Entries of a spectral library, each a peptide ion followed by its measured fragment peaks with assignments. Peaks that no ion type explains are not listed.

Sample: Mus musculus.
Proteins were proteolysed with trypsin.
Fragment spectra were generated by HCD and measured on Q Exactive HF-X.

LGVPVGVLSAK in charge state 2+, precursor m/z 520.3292
• 72.08 — 100 imm V
• 84.08 — 16 imm K-NH3
• 86.10 — 84 imm L/I
• 129.10 — 25 y1-H2O
• 169.13 — 30 internal-VP-CO
• 171.11 — 24 b2
• 197.13 — 18 internal-VP
• 201.12 — 9 y2-NH3
• 353.22 — 8 internal-GVPV
• 385.74 — 48 y8++
• 418.27 — 6 y4
• 466.30 — 5 b5
• 574.36 — 32 y6
• 673.43 — 12 y7
• 752.47 — 1 y8-H2O
• 770.48 — 47 y8
• 926.56 — 3 y10
ID confidence: 99%

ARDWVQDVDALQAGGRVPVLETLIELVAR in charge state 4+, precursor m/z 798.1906
• 243.13 — 18 internal-LE
• 246.16 — 14 y2
• 330.13 — 8 internal-DVD
• 343.17 — 7 b3
• 345.22 — 17 y3
• 436.21 — 8 b7++
• 458.31 — 36 y4
• 485.74 — 7 b8++
• 529.24 — 8 internal-DWVQ
• 543.25 — 16 b9++
• 578.77 — 15 b10++
• 587.35 — 74 y5
• 600.33 — 5 a5
• 628.32 — 26 b5
• 635.31 — 5 b11++
• 699.34 — 7 b12++
• 700.44 — 100 y6
• 756.38 — 21 b6
• 861.52 — 68 y16++
• 871.41 — 41 b7
• 897.04 — 75 y17++
• 914.57 — 31 y8
• 919.47 — 31 b17++
• 961.07 — 74 y18++
• 1017.53 — 47 b19++
• 1043.61 — 22 y9
• 1085.50 — 43 b9
• 1138.60 — 30 b21++
• 1156.53 — 61 b10
• 1180.12 — 40 b22-H2O++
• 1245.67 — 14 b23++
• 1269.62 — 29 b11
• 1352.83 — 8 y12
• 1366.71 — 3 b25++
• 1397.69 — 3 b12
• 1451.88 — 2 y13
ID confidence: 99%

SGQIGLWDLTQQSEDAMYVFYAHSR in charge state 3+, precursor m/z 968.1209
• 273.12 — 100 b3
• 302.12 — 14 internal-WD
• 386.20 — 14 b4
• 399.21 — 41 y3
• 425.21 — 13 b5-H2O
• 426.20 — 12 b5-NH3
• 443.23 — 24 b5
• 470.25 — 43 y4
• 556.31 — 23 b6
• 614.28 — 15 y10-NH3++
• 633.31 — 59 y5
• 714.40 — 15 a7
• 742.38 — 14 b7
• 780.38 — 91 y6
• 857.42 — 21 b8
• 879.45 — 65 y7
• 1042.51 — 71 y8
• 1173.57 — 34 y9
• 1244.60 — 43 y10
• 1259.07 — 27 y21++
• 1359.63 — 22 y11
• 1414.71 — 15 b13
• 1575.70 — 51 y13
• 1703.77 — 28 y14
• 1831.80 — 20 y15
• 1932.84 — 14 y16
ID confidence: 99%

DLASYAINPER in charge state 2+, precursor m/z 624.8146
• 87.06 — 9 imm N
• 88.04 — 5 a1
• 136.08 — 78 imm Y
• 175.12 — 55 y1
• 200.14 — 15 internal-IN-CO
• 201.12 — 100 a2
• 228.13 — 14 internal-IN
• 229.12 — 71 b2
• 300.16 — 23 b3
• 304.13 — 11 internal-ASY-H2O
• 322.14 — 10 internal-ASY
• 369.18 — 12 b4-H2O
• 401.21 — 17 y3
• 498.23 — 6 y4-NH3
• 515.26 — 27 y4
• 628.34 — 30 y5
• 699.38 — 42 y6
• 862.44 — 27 y7
• 949.47 — 31 y8
• 1020.51 — 22 y9
ID confidence: 99%

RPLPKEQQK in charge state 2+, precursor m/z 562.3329
• 84.08 — 57 imm K-NH3
• 86.10 — 12 imm L/I
• 102.06 — 25 imm E
• 112.09 — 25 imm R-NH3
• 129.10 — 100 y1-H2O
• 147.11 — 45 y1
• 254.16 — 27 b2
• 258.15 — 21 y2-NH3
• 367.24 — 40 b3
• 721.43 — 32 b6
ID confidence: 99%